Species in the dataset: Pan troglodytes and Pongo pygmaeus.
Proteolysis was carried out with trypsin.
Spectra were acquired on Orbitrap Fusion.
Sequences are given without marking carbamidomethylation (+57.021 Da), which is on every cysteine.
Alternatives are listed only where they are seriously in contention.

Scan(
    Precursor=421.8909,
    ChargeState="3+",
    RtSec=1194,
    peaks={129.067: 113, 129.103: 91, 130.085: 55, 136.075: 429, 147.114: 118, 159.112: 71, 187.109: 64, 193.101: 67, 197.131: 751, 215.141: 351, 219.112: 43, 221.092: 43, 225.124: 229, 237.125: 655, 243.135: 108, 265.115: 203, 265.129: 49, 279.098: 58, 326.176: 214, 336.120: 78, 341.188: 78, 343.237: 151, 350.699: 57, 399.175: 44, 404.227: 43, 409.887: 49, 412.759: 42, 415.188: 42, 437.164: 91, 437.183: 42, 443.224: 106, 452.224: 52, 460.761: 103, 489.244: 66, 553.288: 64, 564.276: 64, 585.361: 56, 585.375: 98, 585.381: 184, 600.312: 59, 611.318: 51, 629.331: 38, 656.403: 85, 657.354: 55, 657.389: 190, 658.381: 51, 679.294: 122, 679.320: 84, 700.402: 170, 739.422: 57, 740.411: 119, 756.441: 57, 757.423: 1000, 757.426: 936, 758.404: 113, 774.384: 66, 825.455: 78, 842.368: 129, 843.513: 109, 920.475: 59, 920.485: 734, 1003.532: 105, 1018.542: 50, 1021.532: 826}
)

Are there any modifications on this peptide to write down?
Yes, record deamidation on N6.

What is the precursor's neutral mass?
First m/z − 1.00728, then × 3: 1262.651 Da.

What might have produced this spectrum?
EITYGN[Deamidated]NKPVK
How sure: confident, 98%

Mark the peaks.
| m/z | ion |
|---|---|
| 129.103 | y(1)-H2O |
| 130.085 | y(1)-NH3 |
| 136.075 | immonium Y |
| 147.114 | y(1) |
| 197.131 | internal PV |
| 215.141 | a(2) |
| 221.092 | internal YG |
| 225.124 | b(2)-H2O |
| 243.135 | b(2) |
| 326.176 | b(3)-H2O |
| 336.120 | internal YGN[Deamidated] |
| 343.237 | y(3) |
| 350.699 | y(6)++ |
| 452.224 | y(8)-NH3++ |
| 489.244 | b(4)-H2O |
| 564.276 | b(5) |
| 585.375 | y(5) |
| 679.294 | b(6) |
| 700.402 | y(6) |
| 757.423 | y(7) |
| 920.485 | y(8) |
| 1003.532 | y(9)-H2O |
| 1021.532 | y(9) |